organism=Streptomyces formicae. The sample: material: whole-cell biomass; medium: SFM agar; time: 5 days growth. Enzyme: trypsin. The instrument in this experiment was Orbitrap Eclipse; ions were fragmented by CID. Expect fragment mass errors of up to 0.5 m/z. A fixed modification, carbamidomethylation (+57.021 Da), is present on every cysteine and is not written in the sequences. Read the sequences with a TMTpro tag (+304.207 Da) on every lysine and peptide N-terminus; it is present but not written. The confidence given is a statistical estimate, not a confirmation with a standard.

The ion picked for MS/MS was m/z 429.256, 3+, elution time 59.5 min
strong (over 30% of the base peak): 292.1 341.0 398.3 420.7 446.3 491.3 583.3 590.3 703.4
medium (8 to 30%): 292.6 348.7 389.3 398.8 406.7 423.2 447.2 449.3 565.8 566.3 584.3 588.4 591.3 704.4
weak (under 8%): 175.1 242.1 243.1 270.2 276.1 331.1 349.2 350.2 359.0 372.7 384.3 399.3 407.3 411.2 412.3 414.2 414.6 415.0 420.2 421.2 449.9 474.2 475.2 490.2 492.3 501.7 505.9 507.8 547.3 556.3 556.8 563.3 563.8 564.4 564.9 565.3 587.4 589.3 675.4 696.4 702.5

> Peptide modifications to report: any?
No modifications to list.

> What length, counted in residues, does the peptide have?
9 residues long.

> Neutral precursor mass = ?
Result 1284.746 Da; calc: (m/z − 1.00728) × 3.

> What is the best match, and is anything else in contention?
ADVLHGLTR (0.99)

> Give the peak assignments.
ion	m/z
y5++	292.1
y4	446.3
b4	703.4
y7++	398.3
b2	491.3
y5	583.3
b3	590.3
b5++	420.7
b4 M+1	704.4
y4 M+1	447.2
y6++	348.7
y3	389.3
y5 M+1	584.3
b6++	449.3
p-H2O+++	423.2
b3 M+1	591.3
y5-NH3	566.3
b2 M+1	492.3
b7++	505.9
y2	276.1
y1	175.1
y6	696.4

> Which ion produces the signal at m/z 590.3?
m/z 590.3 corresponds to b3, i.e. the first 3 residues (ADV), charge 1+.

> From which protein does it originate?
Histidine N-alpha-methyltransferase (egtD, A0ABY3WKT0), residues 21 to 29.

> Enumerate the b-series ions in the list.
b2, b3, b4, b5, b6 and b7.